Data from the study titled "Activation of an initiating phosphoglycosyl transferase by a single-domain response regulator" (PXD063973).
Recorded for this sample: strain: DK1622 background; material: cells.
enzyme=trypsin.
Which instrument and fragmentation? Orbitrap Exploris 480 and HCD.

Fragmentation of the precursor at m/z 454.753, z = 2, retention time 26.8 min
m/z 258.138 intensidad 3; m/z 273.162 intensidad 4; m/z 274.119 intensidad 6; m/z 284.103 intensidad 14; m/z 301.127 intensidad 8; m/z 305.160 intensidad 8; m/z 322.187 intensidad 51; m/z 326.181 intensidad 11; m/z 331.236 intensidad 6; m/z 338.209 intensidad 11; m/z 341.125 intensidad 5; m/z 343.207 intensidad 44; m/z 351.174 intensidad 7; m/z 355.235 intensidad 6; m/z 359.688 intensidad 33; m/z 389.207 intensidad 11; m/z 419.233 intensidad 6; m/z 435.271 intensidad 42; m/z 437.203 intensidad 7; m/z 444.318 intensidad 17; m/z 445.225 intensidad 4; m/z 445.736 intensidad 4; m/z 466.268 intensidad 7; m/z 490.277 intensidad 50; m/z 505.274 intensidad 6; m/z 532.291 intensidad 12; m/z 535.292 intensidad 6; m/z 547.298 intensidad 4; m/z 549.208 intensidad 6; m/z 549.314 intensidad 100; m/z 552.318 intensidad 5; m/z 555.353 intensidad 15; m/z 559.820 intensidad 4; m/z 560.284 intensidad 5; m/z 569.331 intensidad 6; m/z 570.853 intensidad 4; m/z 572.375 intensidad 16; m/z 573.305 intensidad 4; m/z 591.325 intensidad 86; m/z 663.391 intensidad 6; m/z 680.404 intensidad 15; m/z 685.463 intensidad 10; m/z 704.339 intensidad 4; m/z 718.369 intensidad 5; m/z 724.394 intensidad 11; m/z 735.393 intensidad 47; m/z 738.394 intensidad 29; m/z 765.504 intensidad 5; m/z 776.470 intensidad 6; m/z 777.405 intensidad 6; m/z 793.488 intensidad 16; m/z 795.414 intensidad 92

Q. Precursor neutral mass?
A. 907.491 Da, from (m/z − 1.00728) × 2.

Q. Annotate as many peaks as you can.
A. 343.207 (y3 +PAR) | 490.277 (y4 +F) | 591.325 (y5 +T) | 738.394 (y6 +F) | 795.414 (y7 +G) | 419.233 (b4) | 326.181 (y3-NH3) | 777.405 (y7-H2O) | 389.207 (y7-H2O++)

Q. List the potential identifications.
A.
#1 LGFTFPAR (confident, 99%)

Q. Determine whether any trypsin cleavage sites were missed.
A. None were missed.

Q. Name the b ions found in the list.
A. b4.

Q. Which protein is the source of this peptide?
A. Methyltransferase domain-containing protein (MXAN_3190, Q1D7I2), residues 139 to 146.